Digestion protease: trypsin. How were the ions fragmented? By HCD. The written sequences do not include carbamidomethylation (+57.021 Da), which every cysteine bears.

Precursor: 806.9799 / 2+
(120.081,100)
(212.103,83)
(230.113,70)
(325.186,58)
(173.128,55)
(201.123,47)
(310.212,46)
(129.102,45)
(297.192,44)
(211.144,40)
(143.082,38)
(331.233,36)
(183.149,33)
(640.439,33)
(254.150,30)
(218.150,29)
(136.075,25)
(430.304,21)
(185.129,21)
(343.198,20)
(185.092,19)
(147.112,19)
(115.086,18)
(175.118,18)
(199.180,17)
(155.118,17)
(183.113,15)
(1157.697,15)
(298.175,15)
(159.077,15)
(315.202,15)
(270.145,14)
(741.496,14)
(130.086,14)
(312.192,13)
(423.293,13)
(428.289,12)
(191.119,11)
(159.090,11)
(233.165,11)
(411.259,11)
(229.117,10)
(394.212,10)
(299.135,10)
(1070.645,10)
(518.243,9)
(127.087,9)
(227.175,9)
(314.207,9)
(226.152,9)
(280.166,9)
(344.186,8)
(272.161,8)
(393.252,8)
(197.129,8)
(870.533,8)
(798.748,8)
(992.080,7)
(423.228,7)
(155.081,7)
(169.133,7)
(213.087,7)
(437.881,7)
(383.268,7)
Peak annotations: 115.09 a2, 129.10 y1-H2O, 130.09 y1-NH3, 143.08 b2, 147.11 y1, 201.12 y2-NH3, 212.10 b3-H2O, 218.15 y2, 230.11 b3, 254.15 ASI-H2O internal, 272.16 ASI internal, 310.21 PIV internal, 312.19 TPI internal, 314.21 y3-NH3, 315.20 a4, 325.19 b4-H2O, 331.23 y3, 343.20 b4, 411.26 TPIV internal, 423.29 PIVL internal, 430.30 y4, 640.44 y6, 741.50 y7, 870.53 y8, 1070.65 y10
Possible peptides:
1. AASILSSLETPIVLAK	very high
Elemental formula: C73H129N17O23; Theoretical neutral mass: 1611.9447 Da; Error: +0.3 ppm; Bonds covered: 11 of 15; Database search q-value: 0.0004; Observed mass: 1611.945 Da; Order not shown by the fragments: L5-S6, S7-L8, P11-I12